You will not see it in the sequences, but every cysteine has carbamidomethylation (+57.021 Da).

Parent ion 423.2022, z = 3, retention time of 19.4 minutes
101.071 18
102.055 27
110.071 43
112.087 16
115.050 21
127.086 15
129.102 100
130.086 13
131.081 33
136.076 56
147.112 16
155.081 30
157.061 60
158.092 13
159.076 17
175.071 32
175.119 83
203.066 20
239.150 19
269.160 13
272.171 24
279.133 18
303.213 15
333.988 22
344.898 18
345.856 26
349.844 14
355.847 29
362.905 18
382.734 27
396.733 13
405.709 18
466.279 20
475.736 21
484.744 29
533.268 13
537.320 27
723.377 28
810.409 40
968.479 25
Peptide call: SDPGTSGEAYKR
Match probability: 0.99
Monoisotopic mass: 1266.5840 Da
Matched intensity: 57%
Bonds covered: 8 of 11
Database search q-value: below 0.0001
Order not fixed by the main ion series: S1-D2, G4-T5, G7-E8
Fragment matches: E immonium = 102.055; R-NH3 immonium = 112.087; int PG-CO = 127.086; int GT-CO = 131.081; Y immonium = 136.076; int PG = 155.081; y1-NH3 = 158.092; int GT = 159.076; a2 = 175.071; y1 = 175.119; b2 = 203.066; y4++ = 269.160; y2 = 303.213; y10+++ = 355.847; y7++ = 405.709; y3 = 466.279; y9-H2O++ = 475.736; y9++ = 484.744; y10++ = 533.268; y4 = 537.320; y6 = 723.377; y7 = 810.409; y9 = 968.479

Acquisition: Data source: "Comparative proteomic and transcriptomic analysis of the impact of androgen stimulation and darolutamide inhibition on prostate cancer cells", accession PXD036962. Source organism: Homo sapiens. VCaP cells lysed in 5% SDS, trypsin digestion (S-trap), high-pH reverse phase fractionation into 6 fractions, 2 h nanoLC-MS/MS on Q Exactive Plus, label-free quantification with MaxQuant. Sample details: strain: VCaP; material: prostate cancer cell line. The enzyme used for digestion was trypsin. The mass spectrometer used was Q Exactive Plus, with HCD as the fragmentation method.